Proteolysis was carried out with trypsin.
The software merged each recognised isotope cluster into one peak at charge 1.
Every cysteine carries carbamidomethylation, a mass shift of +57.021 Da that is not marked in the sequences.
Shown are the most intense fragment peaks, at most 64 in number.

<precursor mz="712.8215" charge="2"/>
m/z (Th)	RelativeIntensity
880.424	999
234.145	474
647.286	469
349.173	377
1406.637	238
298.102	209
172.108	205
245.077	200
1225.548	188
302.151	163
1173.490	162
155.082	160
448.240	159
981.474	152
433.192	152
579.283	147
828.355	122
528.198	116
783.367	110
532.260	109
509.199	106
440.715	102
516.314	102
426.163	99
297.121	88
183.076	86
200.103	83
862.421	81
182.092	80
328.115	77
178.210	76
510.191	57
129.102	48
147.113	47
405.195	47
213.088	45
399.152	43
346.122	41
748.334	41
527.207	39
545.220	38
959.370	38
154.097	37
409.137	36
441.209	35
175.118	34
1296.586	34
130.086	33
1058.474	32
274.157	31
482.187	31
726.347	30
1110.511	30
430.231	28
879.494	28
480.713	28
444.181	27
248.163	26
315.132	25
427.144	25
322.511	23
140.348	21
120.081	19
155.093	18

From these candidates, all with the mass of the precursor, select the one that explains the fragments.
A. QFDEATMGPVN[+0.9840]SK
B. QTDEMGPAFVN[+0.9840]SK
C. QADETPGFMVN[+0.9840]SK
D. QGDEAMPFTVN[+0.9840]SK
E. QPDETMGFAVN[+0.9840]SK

Answer: C
Series b and y, matched ions: 5 for A, 5 for B, 16 for C, 5 for D and 5 for E.

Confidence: firm
Marked peaks: 880.42 [y8]; 234.15 [y2]; 647.29 [PGFMVN[+0.9840] internal]; 349.17 [y3]; 298.10 [b3-NH3]; 172.11 [a2]; 245.08 [DE internal]; 1225.55 [y11]; 302.15 [PGF internal]; 1173.49 [b11-H2O]; 155.08 [PG internal]; 448.24 [y4]; 981.47 [y9]; 433.19 [PGFM internal]; 579.28 [y5]; 828.36 [b8-H2O]; 528.20 [b5-NH3]; 783.37 [y7]; 532.26 [PGFMV internal]; 440.72 [y8++]; 426.16 [b4-H2O]; 297.12 [b3-H2O]; 183.08 [b2-NH3]; 200.10 [b2]; 862.42 [y8-H2O]; 182.09 [b2-H2O]; 328.12 [DET-H2O internal]; 129.10 [y1-H2O]; 147.11 [y1]; 346.12 [DET internal]; 527.21 [b5-H2O]; 545.22 [b5]; 1296.59 [y12]; 130.09 [y1-NH3]; 1058.47 [b10-H2O]; 726.35 [y6]; 1110.51 [y10]; 430.23 [y4-H2O]; 315.13 [b3]; 427.14 [b4-NH3]; 120.08 [imm. F]